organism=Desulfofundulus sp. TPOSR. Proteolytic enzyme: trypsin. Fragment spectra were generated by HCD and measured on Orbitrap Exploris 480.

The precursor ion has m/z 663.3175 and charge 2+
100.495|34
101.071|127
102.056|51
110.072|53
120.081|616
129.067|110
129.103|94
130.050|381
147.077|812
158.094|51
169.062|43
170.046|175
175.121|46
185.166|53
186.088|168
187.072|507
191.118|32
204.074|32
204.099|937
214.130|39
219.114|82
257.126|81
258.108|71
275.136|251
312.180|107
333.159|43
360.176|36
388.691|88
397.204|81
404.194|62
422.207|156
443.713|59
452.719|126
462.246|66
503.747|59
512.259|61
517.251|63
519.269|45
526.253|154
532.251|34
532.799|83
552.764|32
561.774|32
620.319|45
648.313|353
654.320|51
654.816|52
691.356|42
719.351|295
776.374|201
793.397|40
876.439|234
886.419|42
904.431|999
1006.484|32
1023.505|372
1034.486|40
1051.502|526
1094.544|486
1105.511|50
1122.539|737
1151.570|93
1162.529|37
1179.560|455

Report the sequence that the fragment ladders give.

The precursor at m/z 663.3175, charge 2+, has a neutral mass of 1324.620 Da.

y series, read from the C-terminus, beginning at water plus a proton (19.018):
y1 147.077: +128.059 = Q
y2 204.099: +57.022 = G
y3 275.136: +71.037 = A
y4 422.207: +147.071 = F
From the end of the y ladder to the whole peptide (MH+): 903.42 = a gap of unknown composition

Reading the b ions from the N-terminus, with a proton (1.007) as the start:
b2 214.130: +213.123 = a gap (could be G + R, or N + V, in either order)
b4 462.246: +248.116 = a gap (could be F + T, in either order)
b5 519.269: +57.023 = G
b6 648.313: +129.044 = E
b7 719.351: +71.038 = A
b8 776.374: +57.023 = G
b9 904.431: +128.057 = Q
b10 1051.502: +147.071 = F
b11 1122.539: +71.037 = A
b12 1179.560: +57.021 = G
The last b ion falls 128.06 short of MH+ minus water, which corresponds to Q

Putting the steps together: [213.123 Da][248.116 Da]GEAGQFAGQ. This is not a full sequence.

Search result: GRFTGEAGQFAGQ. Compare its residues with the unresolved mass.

- GR: calculated 213.123, observed 213.123
- FT: calculated 248.116, observed 248.116
Peptide mass: 1324.616 Da (calculated).

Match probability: 0.99
Marked peaks:
101.07 imm(Q)
102.06 imm(E)
120.08 imm(F)
129.07 y1-H2O
130.05 y1-NH3
147.08 y1
186.09 y2-H2O
187.07 y2-NH3
191.12 int FA-CO
204.10 y2
214.13 b2
219.11 int FA
257.13 y3-H2O
258.11 y3-NH3
275.14 y3
333.16 int GQF
360.18 b7^2
388.69 b8^2
404.19 y4-H2O
422.21 y4
443.71 b9-H2O^2
452.72 b9^2
462.25 b4
517.25 b10-H2O^2
519.27 b5
526.25 b10^2
552.76 b11-H2O^2
561.77 b11^2
620.32 a6
648.31 b6
691.36 a7
719.35 b7
776.37 b8
876.44 a9
886.42 b9-H2O
904.43 b9
1023.51 a10
1051.50 b10
1094.54 a11
1105.51 b11-NH3
1122.54 b11
1151.57 a12
1162.53 b12-NH3
1179.56 b12